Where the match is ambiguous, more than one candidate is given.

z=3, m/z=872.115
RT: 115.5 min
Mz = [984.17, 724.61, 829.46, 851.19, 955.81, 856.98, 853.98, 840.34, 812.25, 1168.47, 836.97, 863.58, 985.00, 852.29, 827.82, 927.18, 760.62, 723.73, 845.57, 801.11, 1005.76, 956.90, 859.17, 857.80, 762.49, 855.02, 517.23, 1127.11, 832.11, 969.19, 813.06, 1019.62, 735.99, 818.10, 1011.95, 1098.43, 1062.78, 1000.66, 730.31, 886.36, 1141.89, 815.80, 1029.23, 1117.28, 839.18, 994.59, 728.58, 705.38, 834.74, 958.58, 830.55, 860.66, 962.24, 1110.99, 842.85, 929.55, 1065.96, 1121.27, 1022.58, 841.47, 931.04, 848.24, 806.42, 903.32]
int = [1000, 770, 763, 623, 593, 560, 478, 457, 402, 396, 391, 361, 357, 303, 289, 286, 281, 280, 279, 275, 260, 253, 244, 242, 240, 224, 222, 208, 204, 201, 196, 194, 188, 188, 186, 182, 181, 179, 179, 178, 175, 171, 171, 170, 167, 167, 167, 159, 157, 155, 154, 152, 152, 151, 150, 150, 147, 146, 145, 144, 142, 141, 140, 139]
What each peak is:
| m/z | ion |
|---|---|
| 1098.43 | y12 |
| 723.73 | y16^2+ |
| 927.18 | y20^2+ |
| 955.81 | y21^2+ |
| 984.17 | y22^2+ |
| 859.17 | b9 |
| 1168.47 | b12 |
| 730.31 | b15^2+ |
| 851.19 | b18^2+ |
| 886.36 | b19^2+ |
| 1029.23 | b22^2+ |
Hits:
1) [Acetyl]-SSC[Carbamidomethyl]ASLGGPVPLPPPGPSAALTSGAPAR | 0.90
Calculated monoisotopic mass: 2613.3221 Da
Bonds covered: 10 of 27
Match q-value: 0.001
Neutral mass: 2613.323 Da

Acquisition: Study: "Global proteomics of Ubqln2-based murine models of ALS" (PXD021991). Organisms in this study: Homo sapiens and Mus musculus. The sample: material: hippocampus; tmt channels: Ubqln2 knockout and wild type littermates mixed; method: TMT10-plex SPS-MS3, Orbitrap Fusion; fraction: 1. The proteins had been digested by trypsin. Fragment ions were generated by CID. Expect fragment mass errors of up to 0.5 m/z.